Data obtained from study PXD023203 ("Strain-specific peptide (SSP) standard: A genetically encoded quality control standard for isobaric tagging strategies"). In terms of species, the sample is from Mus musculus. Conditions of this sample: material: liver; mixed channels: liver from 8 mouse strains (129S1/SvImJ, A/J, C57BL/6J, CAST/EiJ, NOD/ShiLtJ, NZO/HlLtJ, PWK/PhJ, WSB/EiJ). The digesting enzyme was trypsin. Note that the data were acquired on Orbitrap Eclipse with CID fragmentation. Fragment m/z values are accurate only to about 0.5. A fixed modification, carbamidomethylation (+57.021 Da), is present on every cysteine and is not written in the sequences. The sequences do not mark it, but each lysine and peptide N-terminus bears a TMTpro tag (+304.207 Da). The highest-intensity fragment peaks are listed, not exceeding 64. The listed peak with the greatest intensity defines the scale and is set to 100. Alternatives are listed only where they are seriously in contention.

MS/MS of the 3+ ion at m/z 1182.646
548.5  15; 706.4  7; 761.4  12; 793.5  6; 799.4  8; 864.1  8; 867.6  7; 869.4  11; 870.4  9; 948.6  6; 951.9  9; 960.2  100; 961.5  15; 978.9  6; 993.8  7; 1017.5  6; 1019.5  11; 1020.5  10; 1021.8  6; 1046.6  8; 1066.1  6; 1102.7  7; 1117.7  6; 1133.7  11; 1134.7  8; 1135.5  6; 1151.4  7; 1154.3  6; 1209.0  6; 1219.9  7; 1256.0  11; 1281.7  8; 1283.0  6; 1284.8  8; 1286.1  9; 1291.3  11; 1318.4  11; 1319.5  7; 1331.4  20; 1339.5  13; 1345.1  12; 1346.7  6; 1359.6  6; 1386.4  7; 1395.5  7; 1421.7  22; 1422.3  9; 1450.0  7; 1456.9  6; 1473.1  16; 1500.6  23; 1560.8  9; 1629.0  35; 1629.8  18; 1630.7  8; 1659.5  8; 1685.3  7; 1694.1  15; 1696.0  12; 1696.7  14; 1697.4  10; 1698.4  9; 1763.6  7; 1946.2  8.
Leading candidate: GQILTMANPIIGNGGAPDTTARDELGLNK - 90%
PTMs: only the fixed ones | Calculated mass: 3544.9169 Da | Explained intensity: 26% | Species: Mus musculus | Observed mass: 3544.916 Da | Order not shown by the fragments: G1-M6, P9-I11, G12-N13, G14-A16, P17-D18, T19-K29
Fragment assignments: y16^2 960.2; y2-NH3 548.5; y11^2 761.4; b8 1133.7; b7 1019.5; b5-H2O or y21-H2O^3 799.4; b8 M+1 1134.7; y13^2 867.6; b11 1456.9; b6 948.6